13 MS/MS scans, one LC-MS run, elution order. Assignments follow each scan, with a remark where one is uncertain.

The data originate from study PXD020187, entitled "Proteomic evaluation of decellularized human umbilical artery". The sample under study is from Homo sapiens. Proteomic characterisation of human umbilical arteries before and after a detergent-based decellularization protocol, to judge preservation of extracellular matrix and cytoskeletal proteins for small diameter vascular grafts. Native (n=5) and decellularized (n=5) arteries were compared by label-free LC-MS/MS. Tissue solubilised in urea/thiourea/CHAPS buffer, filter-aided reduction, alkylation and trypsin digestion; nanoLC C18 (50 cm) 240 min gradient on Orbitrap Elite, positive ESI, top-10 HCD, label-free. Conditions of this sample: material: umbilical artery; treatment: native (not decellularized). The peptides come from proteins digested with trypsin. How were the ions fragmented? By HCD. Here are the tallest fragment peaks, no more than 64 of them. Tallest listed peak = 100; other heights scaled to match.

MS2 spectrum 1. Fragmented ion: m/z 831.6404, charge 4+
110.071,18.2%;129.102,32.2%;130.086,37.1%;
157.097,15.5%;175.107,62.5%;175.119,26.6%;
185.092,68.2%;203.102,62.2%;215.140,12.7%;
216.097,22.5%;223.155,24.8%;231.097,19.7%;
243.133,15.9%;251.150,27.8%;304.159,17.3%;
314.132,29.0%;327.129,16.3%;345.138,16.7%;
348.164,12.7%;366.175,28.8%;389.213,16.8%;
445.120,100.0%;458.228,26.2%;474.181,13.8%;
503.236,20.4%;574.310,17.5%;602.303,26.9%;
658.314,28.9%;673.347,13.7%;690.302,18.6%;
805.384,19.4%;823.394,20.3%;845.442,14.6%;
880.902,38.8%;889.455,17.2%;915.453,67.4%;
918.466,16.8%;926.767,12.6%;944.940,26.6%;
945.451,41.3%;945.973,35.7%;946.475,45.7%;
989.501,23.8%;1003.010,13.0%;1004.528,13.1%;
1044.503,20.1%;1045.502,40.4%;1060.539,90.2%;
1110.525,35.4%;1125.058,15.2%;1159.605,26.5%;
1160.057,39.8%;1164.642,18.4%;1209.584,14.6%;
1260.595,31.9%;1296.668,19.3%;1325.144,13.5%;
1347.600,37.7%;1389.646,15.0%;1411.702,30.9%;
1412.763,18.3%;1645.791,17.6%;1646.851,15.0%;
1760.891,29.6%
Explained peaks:
175.119  y1
304.159  y2
690.302  y5
915.453  y7
458.228  y7^2
1044.503  y8
1347.600  y11
1645.791  y14
823.394  y14^2
880.902  y15^2
944.940  y16^2
1110.525  y19^2
1160.057  y20^2
1209.584  y21^2
203.102  b2
185.092  b2-18
314.132  b3-18
175.107  a2
327.129  internal-ESQ-18
345.138  internal-ESQ
474.181  internal-ESQE
Shortlist:
* TTESQEETVVMSLKN[+0.9840]GQISSEEPKQEEER: almost certain, 98%

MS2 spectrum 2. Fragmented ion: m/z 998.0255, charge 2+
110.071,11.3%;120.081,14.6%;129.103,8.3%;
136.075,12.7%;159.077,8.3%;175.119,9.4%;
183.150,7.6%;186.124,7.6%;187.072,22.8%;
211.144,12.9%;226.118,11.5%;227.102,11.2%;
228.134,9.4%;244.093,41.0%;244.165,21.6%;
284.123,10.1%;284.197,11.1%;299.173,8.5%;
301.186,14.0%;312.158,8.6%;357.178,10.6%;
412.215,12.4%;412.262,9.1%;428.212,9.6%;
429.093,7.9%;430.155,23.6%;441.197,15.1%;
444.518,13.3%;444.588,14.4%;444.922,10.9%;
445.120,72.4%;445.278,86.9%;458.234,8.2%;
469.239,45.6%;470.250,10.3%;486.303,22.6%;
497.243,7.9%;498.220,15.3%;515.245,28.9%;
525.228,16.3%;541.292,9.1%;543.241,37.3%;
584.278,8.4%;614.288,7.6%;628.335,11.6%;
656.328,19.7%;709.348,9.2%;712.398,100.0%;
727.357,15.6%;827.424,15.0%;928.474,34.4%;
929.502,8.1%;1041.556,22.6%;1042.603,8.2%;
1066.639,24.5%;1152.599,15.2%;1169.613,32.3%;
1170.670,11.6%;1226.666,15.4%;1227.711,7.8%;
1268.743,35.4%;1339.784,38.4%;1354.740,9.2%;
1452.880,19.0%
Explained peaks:
244.165  y2
486.303  y4
712.398  y6
827.424  y7
928.474  y8
1041.556  y9
1169.613  y10
187.072  b2
244.093  b3
430.155  b5
543.241  b6
656.328  b7
727.357  b8
129.103  y1-18
525.228  b6-18
709.348  b8-18
159.077  a2
515.245  a6
284.123  internal-PEG
284.197  internal-GLL
299.173  internal-AVQ
357.178  internal-GEGL
469.239  internal-PEGK[+57.0215]
Shortlist:
* DAGEGLLAVQITDPEGK[+57.0215]PK: more likely than not, 65%

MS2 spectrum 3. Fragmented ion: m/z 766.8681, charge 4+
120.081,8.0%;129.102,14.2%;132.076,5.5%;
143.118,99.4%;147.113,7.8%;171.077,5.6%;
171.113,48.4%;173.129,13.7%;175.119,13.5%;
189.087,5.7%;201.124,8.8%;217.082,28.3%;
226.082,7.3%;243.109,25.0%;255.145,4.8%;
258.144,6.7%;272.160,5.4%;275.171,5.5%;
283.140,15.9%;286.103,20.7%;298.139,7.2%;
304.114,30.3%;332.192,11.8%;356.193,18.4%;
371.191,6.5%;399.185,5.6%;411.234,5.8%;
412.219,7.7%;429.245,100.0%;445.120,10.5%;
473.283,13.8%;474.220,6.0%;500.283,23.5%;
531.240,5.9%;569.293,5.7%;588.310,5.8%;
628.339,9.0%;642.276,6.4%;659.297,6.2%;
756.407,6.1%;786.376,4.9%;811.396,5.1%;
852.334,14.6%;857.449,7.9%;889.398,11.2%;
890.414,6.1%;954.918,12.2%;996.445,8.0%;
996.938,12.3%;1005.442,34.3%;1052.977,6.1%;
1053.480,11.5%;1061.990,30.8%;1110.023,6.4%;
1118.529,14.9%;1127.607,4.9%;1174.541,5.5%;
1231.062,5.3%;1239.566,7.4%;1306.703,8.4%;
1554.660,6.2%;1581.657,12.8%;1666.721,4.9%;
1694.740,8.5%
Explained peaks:
175.119  y1
473.283  y4
588.310  y5
889.398  y16^2
954.918  y17^2
1005.442  y18^2
1061.990  y19^2
1118.529  y20^2
171.113  b2
272.160  b3
474.220  b5
996.445  y18-18^2
996.938  y18-17^2
1052.977  y19-18^2
1053.480  y19-17^2
1110.023  y20-17^2
1231.062  y22-17^2
569.293  b6-18
811.396  b8-18
143.118  a2
171.077  internal-P[+15.9949]G
173.129  internal-VT-28
189.087  internal-TD-28
201.124  internal-VT
217.082  internal-TD
243.109  internal-NQ
258.144  internal-KE
286.103  internal-TDS-18
304.114  internal-TDS
356.193  internal-INQ
Shortlist:
* AVTDSINQLITMCTQQAP[+15.9949]GQKECDNALR: highly likely, 90%

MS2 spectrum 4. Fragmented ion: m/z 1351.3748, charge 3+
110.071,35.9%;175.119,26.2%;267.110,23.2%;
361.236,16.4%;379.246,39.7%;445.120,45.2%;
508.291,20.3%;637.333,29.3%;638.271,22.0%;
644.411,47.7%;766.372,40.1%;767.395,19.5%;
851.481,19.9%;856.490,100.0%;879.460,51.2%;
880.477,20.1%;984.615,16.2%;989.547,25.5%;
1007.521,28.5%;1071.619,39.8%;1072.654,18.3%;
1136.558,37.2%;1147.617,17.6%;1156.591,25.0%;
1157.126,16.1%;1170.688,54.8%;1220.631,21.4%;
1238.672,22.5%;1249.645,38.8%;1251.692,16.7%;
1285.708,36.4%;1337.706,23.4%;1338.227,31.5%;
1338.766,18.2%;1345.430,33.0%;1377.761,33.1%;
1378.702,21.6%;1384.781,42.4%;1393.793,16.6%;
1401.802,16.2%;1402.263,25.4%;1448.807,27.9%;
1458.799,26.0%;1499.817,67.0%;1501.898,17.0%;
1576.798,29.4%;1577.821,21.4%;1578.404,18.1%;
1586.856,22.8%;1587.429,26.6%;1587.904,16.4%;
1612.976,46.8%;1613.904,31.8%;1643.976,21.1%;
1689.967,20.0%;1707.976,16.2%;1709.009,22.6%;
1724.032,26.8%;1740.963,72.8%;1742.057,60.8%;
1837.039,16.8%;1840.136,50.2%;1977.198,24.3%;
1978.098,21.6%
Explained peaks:
175.119  y1
644.411  y6
856.490  y8
1071.619  y10
1170.688  y11
1285.708  y12
1384.781  y13
1499.817  y14
1740.963  y16
1337.706  y24^2
379.246  b3
508.291  b4
637.333  b5
766.372  b6
879.460  b7
1007.521  b8
1136.558  b9
1249.645  b10
1576.798  b13
1577.821  y28-18^2
361.236  b3-18
267.110  internal-HE
110.071  imm(H)
Shortlist:
* KLHEEEIQELQAQIQEQHVQIDVDVSKPDLTAALR via the M+1 peak: about even, 60%
* KLHEEEIQELQAQIQEQ[+0.9840]HVQIDVDVSKPDLTAALR: less likely, 10%
* KLHEEEIQELQAQIQ[+0.9840]EQHVQIDVDVSKPDLTAALR: less likely, 10%

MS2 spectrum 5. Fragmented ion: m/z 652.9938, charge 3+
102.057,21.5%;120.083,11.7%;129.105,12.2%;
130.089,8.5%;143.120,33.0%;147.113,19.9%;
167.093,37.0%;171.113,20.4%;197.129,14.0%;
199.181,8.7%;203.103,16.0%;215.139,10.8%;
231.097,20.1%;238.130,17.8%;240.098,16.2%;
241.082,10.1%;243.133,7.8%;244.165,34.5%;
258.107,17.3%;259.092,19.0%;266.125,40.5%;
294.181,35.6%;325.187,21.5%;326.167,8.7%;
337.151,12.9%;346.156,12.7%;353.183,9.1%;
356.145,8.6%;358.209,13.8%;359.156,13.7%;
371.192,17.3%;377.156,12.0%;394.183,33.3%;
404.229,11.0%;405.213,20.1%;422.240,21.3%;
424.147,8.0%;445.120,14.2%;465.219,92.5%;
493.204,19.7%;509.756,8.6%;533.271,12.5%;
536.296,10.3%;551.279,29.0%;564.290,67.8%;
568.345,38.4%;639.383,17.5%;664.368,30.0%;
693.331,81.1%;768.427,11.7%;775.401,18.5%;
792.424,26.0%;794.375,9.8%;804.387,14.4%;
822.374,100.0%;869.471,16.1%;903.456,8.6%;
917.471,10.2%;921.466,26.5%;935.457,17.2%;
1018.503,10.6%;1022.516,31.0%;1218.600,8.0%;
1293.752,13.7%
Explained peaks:
147.113  y1
294.181  y2
422.240  y3
551.279  y4
664.368  y5
792.424  y6
921.466  y7
1022.516  y8
266.125  b2
394.183  b3
465.219  b4
564.290  b5
693.331  b6
822.374  b7
935.457  b8
130.089  y1-17
404.229  y3-18
405.213  y3-17
533.271  y4-18
775.401  y6-17
903.456  y7-18
377.156  b3-17
1018.503  b9-18
509.756  b9-18^2
167.093  a1
238.130  a2
536.296  a5
794.375  a7
171.113  internal-AV
197.129  internal-LT-18
203.103  internal-TE-28
215.139  internal-LT
231.097  internal-TE
240.098  internal-EQ-18
241.082  internal-EE-18
243.133  internal-EL
258.107  internal-EQ
259.092  internal-EE
353.183  internal-EQL-18
359.156  internal-TEQ
371.192  internal-EQL
120.083  imm(F)
Shortlist:
* [+57.0215]-HAQAVEELTEQLEQFK: about even, 45%
* H[+57.0215]AQAVEELTEQLEQFK: less likely, 25%
The doubt is over which residue is modified.

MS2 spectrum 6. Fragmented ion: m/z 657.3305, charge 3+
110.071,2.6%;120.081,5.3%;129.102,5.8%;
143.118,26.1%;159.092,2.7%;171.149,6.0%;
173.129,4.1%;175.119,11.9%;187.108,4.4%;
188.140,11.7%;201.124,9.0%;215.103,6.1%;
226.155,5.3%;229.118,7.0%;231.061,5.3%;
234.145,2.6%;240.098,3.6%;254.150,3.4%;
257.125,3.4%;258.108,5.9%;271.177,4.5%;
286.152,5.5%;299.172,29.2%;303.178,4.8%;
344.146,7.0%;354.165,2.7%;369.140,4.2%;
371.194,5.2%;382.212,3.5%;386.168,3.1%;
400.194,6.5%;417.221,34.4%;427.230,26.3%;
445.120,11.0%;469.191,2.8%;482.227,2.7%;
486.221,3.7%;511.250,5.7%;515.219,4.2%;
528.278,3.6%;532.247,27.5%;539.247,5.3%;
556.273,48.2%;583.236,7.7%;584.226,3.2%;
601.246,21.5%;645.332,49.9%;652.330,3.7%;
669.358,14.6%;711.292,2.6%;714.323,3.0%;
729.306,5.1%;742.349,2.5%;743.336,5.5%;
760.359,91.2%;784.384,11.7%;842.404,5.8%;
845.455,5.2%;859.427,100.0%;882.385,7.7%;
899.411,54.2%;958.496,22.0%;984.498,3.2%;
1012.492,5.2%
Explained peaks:
175.119  y1
303.178  y2
417.221  y3
532.247  y4
645.332  y5
760.359  y6
859.427  y7
958.496  y8
299.172  b2
427.230  b3
556.273  b4
669.358  b5
784.384  b6
899.411  b7
1012.492  b8
286.152  y2-17
400.194  y3-17
515.219  y4-17
742.349  y6-18
743.336  y6-17
842.404  y7-17
539.247  b4-17
652.330  b5-17
882.385  b7-17
143.118  a1
271.177  a2
528.278  a4
984.498  a8
187.108  internal-VD-28
201.124  internal-LD-28
215.103  internal-VD
229.118  internal-LD
231.061  internal-DD
240.098  internal-QE-18
257.125  internal-QQ
258.108  internal-QE
344.146  internal-LDD
371.194  internal-QEL
386.168  internal-QQE
486.221  internal-QELD
Shortlist:
* [+57.0215]-LQQELDDLVVDLDNQR: more likely than not, 75%

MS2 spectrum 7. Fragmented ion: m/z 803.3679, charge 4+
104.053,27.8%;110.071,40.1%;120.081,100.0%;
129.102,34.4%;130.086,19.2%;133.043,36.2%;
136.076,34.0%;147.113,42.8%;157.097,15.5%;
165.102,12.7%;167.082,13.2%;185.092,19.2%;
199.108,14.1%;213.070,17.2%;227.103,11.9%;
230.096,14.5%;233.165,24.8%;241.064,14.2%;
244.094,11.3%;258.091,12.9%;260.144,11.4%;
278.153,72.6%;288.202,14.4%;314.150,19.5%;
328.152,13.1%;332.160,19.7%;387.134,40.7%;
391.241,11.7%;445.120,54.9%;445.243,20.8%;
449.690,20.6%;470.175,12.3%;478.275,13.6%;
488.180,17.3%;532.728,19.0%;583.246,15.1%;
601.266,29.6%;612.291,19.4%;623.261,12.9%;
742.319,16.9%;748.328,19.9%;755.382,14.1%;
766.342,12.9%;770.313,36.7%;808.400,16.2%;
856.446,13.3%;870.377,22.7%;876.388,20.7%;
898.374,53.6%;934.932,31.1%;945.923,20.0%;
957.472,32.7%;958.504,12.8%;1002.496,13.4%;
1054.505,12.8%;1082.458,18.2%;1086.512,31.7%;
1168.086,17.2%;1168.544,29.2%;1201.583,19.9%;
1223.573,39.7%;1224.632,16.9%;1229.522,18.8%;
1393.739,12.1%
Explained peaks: -
Shortlist: no reliable match

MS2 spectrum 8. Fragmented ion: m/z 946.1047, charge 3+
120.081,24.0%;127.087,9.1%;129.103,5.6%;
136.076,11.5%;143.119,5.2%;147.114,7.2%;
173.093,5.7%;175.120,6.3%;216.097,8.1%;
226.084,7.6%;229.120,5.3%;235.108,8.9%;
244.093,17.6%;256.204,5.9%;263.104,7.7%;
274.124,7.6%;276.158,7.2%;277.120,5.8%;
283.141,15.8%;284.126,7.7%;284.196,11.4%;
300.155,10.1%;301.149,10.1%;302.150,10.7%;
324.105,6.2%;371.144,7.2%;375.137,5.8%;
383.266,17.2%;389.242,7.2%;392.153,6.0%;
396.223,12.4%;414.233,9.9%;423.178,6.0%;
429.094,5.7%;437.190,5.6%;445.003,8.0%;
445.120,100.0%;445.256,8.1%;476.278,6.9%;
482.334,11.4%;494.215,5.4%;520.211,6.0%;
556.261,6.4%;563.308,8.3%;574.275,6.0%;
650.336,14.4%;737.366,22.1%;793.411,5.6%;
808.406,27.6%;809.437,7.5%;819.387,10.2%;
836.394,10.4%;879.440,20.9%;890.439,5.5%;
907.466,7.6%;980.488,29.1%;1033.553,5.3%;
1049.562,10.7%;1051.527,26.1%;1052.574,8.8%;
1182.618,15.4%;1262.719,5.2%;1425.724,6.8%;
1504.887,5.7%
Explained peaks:
147.114  y1
276.158  y2
389.242  y3
476.278  y4
563.308  y5
650.336  y6
737.366  y7
808.406  y8
879.440  y9
980.488  y10
1051.527  y11
301.149  b2
414.233  b3
574.275  b4
836.394  b6
129.103  y1-18
283.141  b2-18
284.126  b2-17
396.223  b3-18
556.261  b4-18
819.387  b6-17
173.093  internal-AT
216.097  internal-EN-28
226.084  internal-EN-18
229.120  internal-LD
235.108  internal-DF-28
244.093  internal-EN
263.104  internal-DF
274.124  internal-LC[+57.0215]
277.120  internal-FE
284.196  internal-VAL
300.155  internal-ALD
120.081  imm(F)
136.076  imm(Y)
Shortlist:
* [+43.0058]-EKLC[+57.0215]YVALDFENEMATAASSSSLEK: highly likely, 85%

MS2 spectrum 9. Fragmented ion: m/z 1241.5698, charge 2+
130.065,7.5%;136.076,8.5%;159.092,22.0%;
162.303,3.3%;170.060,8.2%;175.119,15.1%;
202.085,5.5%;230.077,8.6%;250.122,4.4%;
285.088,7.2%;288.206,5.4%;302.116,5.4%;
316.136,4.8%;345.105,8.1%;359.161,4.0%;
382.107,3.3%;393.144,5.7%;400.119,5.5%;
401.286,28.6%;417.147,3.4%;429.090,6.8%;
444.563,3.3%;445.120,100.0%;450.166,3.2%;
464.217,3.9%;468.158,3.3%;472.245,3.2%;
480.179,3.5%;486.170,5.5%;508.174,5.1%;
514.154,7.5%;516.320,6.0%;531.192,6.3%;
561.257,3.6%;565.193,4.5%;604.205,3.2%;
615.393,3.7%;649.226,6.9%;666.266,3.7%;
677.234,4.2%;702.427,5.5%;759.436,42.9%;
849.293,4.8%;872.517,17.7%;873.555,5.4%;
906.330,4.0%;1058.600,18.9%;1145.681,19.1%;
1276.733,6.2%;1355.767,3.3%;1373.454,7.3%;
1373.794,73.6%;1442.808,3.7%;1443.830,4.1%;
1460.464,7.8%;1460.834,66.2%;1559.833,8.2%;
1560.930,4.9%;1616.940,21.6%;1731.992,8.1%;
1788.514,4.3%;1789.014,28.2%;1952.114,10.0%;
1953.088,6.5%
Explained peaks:
175.119  y1
288.206  y2
401.286  y3
516.320  y4
615.393  y5
702.427  y6
759.436  y7
872.517  y8
1058.600  y9
1559.833  y14
302.116  b2
417.147  b3
531.192  b4
400.119  b3-17
514.154  b4-17
677.234  b5-17
849.293  b7-17
230.077  internal-GDG
316.136  internal-SPM
345.105  internal-DN[+0.9840]N
359.161  internal-DGVS
393.144  internal-N[+0.9840]NY
450.166  internal-N[+0.9840]NYG
508.174  internal-DN[+0.9840]NY
136.076  imm(Y)
159.092  imm(W)
Shortlist:
* WDN[+0.9840]NYGDGVSPMSWIGSVDILR: almost certain, 98%

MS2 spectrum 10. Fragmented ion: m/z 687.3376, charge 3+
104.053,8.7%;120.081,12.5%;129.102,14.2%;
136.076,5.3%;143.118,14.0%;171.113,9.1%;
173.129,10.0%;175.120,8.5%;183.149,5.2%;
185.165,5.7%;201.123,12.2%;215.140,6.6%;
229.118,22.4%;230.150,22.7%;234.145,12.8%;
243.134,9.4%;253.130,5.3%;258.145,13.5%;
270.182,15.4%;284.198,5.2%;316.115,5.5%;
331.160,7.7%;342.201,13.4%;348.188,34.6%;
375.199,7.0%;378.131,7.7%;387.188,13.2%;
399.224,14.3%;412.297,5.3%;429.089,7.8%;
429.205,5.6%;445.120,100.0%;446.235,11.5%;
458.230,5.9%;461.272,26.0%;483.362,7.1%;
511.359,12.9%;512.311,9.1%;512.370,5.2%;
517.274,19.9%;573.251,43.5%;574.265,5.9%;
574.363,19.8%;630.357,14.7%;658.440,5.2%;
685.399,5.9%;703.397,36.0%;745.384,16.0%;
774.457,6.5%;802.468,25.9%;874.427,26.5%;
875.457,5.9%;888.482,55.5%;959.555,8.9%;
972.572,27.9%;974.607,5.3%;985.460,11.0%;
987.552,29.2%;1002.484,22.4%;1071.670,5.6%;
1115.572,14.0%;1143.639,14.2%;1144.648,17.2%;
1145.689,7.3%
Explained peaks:
175.120  y1
375.199  y3
446.235  y4
517.274  y5
630.357  y6
745.384  y7
874.427  y8
1002.484  y9
1115.572  y10
258.145  b2
387.188  b3
458.230  b4
573.251  b5
429.205  y4-17
985.460  y9-17
230.150  a2
316.115  internal-EAD
104.053  imm(M)
Shortlist:
* [+57.0215]-SLEADLMQLQEDLAAAER: more likely than not, 70%

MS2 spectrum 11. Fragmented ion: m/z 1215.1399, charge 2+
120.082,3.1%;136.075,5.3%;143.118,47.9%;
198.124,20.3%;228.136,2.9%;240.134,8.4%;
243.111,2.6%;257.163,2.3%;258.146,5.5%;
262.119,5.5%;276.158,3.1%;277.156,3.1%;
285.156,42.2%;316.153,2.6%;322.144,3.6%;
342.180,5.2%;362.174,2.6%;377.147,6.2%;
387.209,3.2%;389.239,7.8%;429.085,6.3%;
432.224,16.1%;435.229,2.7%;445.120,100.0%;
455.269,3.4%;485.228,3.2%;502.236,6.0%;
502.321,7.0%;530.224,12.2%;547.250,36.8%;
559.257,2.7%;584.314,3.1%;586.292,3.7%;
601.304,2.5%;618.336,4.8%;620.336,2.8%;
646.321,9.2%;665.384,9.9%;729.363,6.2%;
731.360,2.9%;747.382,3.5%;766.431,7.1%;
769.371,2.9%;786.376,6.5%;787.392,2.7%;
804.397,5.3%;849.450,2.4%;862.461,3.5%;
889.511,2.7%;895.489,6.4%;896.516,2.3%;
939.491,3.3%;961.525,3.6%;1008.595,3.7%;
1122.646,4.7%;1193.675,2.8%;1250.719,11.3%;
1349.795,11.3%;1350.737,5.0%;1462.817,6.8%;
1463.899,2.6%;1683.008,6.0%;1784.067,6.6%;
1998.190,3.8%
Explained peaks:
276.158  y2
389.239  y3
502.321  y4
665.384  y5
766.431  y6
895.489  y7
1462.817  y13
285.156  b2
432.224  b3
547.250  b4
646.321  b5
804.397  b7
258.146  y2-18
530.224  b4-17
729.363  b6-18
786.376  b7-18
143.118  a1
257.163  a2
228.136  internal-NI
243.111  internal-GAN
262.119  internal-NF
277.156  internal-YI
316.153  internal-DVT
342.180  internal-VGAN
362.174  internal-FDV
377.147  internal-NFD
120.082  imm(F)
136.075  imm(Y)
Shortlist:
* [+57.0215]-INFDVTGYIVGANIETYLLEK: more likely than not, 75%

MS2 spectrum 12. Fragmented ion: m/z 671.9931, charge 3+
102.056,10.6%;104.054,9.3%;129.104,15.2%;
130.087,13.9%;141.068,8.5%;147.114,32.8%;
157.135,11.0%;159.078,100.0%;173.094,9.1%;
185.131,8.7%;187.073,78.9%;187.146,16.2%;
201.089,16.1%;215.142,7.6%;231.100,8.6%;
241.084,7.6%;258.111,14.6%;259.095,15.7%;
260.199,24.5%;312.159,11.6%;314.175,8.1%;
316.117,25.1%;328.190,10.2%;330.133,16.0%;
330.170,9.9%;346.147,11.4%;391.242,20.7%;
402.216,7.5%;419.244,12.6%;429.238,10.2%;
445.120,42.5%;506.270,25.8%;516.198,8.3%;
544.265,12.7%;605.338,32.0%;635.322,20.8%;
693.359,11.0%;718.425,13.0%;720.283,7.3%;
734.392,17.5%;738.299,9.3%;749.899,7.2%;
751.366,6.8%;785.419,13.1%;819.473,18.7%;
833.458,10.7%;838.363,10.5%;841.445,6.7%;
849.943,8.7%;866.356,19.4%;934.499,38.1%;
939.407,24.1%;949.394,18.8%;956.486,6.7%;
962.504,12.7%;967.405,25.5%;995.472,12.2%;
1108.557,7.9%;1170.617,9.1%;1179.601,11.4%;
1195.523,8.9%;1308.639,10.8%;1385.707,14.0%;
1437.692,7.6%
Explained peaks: -
Shortlist: no reliable match

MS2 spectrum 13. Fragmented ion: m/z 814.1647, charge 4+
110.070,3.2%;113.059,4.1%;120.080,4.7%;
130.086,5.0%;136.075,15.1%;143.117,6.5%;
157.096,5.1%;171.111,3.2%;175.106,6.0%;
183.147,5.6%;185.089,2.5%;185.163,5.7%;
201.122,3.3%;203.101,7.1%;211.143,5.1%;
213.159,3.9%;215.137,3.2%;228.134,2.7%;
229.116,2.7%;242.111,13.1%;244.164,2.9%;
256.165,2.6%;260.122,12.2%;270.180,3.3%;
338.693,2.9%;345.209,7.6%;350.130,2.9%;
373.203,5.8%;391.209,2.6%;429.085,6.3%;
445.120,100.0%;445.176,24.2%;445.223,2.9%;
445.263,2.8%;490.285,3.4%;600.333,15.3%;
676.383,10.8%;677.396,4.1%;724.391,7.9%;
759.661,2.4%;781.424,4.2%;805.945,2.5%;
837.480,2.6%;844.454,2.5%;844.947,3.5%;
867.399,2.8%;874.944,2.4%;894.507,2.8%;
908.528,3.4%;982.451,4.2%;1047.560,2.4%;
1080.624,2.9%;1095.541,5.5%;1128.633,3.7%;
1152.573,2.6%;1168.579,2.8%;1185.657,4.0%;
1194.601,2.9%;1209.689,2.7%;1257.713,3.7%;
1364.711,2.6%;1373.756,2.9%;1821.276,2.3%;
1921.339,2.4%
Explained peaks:
490.285  y4
724.391  y6
837.480  y7
908.528  y8
203.101  b2
260.122  b3
373.203  b4
844.454  b9
185.089  b2-18
242.111  b3-18
175.106  a2
270.180  internal-GIV
110.070  imm(H)
136.075  imm(Y)
Shortlist:
* TTGIVLDSGDGVTH[+57.0215]NVPIYEGYALPHAIMR: less likely, 20%
* TTGIVLDSGDGVTHNVPIYEGYALPH[+57.0215]AIMR: less likely, 5%
The doubt is over which residue is modified.